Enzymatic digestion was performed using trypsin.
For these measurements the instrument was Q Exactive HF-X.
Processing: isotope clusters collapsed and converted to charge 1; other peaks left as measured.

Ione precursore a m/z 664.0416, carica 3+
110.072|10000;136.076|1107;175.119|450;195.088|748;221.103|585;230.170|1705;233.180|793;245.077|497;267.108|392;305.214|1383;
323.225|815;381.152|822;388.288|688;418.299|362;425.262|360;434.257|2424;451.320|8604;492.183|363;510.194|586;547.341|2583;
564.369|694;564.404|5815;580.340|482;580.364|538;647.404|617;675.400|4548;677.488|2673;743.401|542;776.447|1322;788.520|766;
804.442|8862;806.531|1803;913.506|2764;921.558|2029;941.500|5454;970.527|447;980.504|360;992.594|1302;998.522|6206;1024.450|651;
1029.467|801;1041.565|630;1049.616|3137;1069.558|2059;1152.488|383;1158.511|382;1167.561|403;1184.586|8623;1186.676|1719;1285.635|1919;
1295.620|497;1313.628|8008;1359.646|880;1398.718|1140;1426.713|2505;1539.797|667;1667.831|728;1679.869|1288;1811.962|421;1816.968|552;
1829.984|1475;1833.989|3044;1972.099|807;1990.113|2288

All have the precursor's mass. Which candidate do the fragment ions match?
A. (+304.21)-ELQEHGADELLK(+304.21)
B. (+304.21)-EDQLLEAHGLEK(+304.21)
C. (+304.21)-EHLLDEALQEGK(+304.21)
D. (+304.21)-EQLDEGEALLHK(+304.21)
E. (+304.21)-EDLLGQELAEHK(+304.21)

A. In terms of matched b and y ions, the counts are 19 for A, 4 for B, 4 for C, 4 for D and 3 for E.

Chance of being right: 0.99
Peak assignments:
m/z 110.072: immonium H
m/z 195.088: internal-HG
m/z 245.077: internal-DE
m/z 267.108: internal-EH
m/z 305.214: whole tag
m/z 381.152: internal-HGAD
m/z 434.257: b1
m/z 451.320: y1
m/z 547.341: b2
m/z 564.404: y2
m/z 647.404: a3
m/z 675.400: b3
m/z 677.488: y3
m/z 776.447: a4
m/z 788.520: y4-H2O
m/z 804.442: b4
m/z 806.531: y4
m/z 913.506: a5
m/z 921.558: y5
m/z 941.500: b5
m/z 970.527: a6
m/z 980.504: b6-H2O
m/z 992.594: y6
m/z 998.522: b6
m/z 1041.565: a7
m/z 1049.616: y7
m/z 1069.558: b7
m/z 1167.561: b8-NH3
m/z 1184.586: b8
m/z 1186.676: y8
m/z 1285.635: a9
m/z 1295.620: b9-H2O
m/z 1313.628: b9
m/z 1398.718: a10
m/z 1426.713: b10
m/z 1539.797: b11
m/z 1990.113: prec